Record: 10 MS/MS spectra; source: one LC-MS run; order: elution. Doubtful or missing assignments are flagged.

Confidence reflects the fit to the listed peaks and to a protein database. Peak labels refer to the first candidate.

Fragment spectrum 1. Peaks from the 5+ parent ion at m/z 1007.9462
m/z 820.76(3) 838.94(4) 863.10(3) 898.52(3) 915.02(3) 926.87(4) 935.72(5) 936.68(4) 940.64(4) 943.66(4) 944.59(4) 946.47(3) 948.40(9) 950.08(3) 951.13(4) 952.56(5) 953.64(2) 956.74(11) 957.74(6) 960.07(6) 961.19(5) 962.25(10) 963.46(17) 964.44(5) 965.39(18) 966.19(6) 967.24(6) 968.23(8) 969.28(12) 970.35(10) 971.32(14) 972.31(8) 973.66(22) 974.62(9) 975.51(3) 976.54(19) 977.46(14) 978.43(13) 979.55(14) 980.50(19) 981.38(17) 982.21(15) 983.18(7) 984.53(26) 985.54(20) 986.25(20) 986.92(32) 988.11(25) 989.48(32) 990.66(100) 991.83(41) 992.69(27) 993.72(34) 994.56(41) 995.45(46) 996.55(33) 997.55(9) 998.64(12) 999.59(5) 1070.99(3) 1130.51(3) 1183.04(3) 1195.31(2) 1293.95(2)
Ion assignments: -
Best hit: none found

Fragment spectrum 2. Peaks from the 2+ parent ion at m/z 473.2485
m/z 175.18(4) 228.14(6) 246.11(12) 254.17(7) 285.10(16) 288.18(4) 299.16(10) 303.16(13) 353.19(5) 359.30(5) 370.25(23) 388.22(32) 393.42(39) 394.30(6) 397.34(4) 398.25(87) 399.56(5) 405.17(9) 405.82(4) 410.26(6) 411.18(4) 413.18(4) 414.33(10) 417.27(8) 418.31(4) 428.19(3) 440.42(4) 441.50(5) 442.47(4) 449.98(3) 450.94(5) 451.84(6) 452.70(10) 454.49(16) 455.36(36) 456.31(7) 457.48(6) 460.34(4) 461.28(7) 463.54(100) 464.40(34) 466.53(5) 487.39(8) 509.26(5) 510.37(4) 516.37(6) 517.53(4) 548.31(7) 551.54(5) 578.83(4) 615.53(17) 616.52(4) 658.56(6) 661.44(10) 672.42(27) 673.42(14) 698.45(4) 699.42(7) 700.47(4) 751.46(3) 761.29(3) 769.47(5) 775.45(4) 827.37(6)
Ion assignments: -
Best hit: no peptide assigned

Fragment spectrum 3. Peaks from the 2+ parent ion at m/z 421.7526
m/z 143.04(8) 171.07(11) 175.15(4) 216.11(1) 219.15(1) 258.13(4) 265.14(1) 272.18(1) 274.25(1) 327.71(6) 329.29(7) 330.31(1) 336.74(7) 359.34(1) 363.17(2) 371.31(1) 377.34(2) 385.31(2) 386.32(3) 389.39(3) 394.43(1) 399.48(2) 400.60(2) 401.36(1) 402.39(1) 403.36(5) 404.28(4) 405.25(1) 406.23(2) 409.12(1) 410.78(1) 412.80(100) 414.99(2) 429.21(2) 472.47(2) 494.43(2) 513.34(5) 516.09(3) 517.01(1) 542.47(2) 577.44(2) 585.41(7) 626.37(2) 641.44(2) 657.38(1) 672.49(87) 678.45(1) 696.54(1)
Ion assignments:
ion	m/z
y5+	585.41
y6+	672.49
y6++	336.74
y7++	386.32
b2+	171.07
b3+	258.13
y6-H2O++	327.71
a2+	143.04
p-H2O++	412.80
Best hit: AVSPELVK
How sure: very low, 35%

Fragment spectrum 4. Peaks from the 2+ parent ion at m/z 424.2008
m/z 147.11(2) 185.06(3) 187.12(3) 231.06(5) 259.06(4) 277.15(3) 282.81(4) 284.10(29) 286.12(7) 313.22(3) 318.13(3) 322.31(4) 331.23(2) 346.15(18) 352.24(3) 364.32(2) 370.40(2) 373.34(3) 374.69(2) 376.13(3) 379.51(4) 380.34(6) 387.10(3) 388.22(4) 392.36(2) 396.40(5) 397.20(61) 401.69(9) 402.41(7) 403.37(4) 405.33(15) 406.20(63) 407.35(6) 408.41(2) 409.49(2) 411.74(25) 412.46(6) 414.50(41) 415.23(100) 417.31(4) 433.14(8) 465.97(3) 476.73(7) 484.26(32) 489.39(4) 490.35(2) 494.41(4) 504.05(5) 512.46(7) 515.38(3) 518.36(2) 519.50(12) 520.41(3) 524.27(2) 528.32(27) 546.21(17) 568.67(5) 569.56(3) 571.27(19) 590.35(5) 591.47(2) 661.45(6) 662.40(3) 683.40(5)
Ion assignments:
ion	m/z
y1+	147.11
y2+	284.10
y3+	397.20
y4+	484.26
y5+	571.27
b2+	277.15
b2-H2O+	259.06
b3-H2O+	346.15
b4-H2O+	433.14
b5-H2O+	546.21
b6-H2O+	683.40
p-H2O++	415.23
Best hit: EFSSLHQ
How sure: moderate, 80%

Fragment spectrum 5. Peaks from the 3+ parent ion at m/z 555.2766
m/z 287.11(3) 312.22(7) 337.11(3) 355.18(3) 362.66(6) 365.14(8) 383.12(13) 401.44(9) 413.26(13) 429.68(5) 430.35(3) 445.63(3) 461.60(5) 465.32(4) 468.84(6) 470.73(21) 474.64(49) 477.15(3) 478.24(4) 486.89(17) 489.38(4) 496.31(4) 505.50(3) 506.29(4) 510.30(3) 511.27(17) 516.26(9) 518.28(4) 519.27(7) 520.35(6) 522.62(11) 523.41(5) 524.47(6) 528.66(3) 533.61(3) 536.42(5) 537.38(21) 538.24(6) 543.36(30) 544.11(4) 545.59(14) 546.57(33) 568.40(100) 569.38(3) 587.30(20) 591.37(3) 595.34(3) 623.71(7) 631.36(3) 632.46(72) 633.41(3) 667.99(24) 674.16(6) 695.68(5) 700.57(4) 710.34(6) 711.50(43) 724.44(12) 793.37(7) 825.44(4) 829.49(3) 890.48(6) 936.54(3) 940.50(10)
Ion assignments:
ion	m/z
y8++	486.89
y9++	568.40
y10++	632.46
y11++	667.99
y12++	711.50
y12+++	474.64
b4+	401.44
b9++	516.26
b4-H2O+	383.12
b5-H2O+	511.27
Best hit: ELSAQYNPKEVEEK
How sure: high, 95%
PTMs: none; Explained intensity: 48%

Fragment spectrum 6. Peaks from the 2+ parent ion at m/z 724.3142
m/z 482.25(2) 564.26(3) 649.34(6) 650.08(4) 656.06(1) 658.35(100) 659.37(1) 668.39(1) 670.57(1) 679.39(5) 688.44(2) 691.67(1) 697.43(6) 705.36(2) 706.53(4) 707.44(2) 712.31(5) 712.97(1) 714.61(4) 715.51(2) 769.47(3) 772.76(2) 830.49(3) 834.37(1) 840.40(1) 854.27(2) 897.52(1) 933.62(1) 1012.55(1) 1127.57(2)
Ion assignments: -
Best hit: no peptide assigned

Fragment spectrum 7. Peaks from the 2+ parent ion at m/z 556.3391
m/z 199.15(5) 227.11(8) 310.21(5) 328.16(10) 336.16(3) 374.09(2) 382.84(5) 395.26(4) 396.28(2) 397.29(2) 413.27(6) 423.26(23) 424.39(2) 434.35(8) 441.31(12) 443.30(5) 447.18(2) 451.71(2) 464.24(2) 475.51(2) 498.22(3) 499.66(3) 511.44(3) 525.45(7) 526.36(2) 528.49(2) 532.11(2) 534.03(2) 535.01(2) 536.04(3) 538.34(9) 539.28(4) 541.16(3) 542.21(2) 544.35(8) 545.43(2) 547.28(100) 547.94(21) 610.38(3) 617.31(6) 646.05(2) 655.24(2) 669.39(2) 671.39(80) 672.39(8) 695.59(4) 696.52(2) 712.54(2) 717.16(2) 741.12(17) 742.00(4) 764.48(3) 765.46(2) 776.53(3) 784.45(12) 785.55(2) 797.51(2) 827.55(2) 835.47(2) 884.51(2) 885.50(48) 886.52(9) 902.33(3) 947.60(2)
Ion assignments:
ion	m/z
y6+	671.39
y6++	336.16
y7+	784.45
y8+	885.50
y8++	443.30
b2+	227.11
b3+	328.16
b4+	441.31
b5+	538.34
b3-H2O+	310.21
b4-H2O+	423.26
b9-H2O+	947.60
a2+	199.15
a4+	413.27
p-H2O++	547.28
b4-H2O+ M+1	424.39
b5+ M+1	539.28
y6+ M+1	672.39
y7+ M+1	785.55
y8+ M+1	886.52
Best hit: LLTLPAEVQK
How sure: high, 95%
PTMs: none; Explained intensity: 69%

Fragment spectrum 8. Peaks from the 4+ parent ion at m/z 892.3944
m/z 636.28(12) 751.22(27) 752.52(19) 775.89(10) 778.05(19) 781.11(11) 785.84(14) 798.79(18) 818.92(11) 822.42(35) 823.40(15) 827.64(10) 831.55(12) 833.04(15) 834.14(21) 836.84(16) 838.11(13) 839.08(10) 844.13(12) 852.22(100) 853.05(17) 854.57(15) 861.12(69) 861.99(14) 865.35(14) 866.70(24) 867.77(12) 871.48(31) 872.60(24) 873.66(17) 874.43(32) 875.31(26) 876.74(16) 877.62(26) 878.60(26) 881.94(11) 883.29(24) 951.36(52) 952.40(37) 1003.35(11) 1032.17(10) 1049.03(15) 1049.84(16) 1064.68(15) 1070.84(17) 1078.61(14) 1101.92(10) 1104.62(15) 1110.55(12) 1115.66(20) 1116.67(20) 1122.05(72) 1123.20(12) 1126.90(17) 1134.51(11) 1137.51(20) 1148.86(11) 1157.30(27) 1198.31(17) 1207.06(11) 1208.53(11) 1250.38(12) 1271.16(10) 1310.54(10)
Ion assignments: -
Best hit: not identified

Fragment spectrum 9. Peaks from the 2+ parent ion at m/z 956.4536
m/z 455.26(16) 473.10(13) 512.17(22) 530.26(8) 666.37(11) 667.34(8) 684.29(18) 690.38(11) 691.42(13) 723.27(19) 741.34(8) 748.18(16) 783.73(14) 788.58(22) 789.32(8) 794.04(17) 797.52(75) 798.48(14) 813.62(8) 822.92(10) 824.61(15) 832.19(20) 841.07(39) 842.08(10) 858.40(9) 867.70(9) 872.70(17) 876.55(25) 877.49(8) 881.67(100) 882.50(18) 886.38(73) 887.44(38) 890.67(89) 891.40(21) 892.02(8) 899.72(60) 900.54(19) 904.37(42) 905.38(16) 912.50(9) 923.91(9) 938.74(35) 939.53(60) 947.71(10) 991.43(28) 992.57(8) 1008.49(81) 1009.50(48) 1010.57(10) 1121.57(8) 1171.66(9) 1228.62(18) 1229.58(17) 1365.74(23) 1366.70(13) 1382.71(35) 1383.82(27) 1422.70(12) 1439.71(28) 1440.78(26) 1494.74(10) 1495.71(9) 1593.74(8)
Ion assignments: -
Best hit: none found

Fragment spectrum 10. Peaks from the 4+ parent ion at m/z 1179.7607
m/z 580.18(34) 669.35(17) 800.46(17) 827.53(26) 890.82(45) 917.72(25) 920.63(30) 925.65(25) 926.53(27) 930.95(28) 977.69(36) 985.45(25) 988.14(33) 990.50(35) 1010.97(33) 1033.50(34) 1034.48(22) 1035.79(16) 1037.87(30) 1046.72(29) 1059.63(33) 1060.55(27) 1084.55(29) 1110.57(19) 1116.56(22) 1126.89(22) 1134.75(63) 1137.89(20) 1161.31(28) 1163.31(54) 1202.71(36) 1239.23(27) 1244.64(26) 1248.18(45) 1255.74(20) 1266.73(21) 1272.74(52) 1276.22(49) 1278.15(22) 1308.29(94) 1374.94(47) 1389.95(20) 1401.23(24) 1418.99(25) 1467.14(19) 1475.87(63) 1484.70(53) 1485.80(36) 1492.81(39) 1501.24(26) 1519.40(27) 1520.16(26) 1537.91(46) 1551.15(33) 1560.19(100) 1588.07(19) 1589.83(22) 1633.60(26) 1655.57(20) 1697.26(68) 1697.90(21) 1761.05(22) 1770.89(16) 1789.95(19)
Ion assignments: -
Best hit: no peptide assigned

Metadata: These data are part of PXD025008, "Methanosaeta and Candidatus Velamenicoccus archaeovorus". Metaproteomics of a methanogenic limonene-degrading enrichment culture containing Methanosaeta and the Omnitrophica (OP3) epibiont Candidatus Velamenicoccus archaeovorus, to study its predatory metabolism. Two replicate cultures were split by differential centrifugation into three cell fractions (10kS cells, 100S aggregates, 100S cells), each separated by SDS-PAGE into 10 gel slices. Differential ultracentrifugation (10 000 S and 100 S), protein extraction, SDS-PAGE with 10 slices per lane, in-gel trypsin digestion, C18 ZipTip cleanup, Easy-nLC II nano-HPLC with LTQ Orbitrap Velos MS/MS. The sample: run type: fraction series; organism: Methanosaeta and Candidatus Velamenicoccus archaeovorus (enrichment culture); material: cells; medium: methanogenic medium with limonene as carbon source; extract: 10 000 S pellet (10kS cells); fraction: gel slice 01. The proteins underwent trypsin digestion. The instrument was LTQ Orbitrap Velos, and the fragmentation method was CID. Fragment m/z values are accurate only to about 0.5.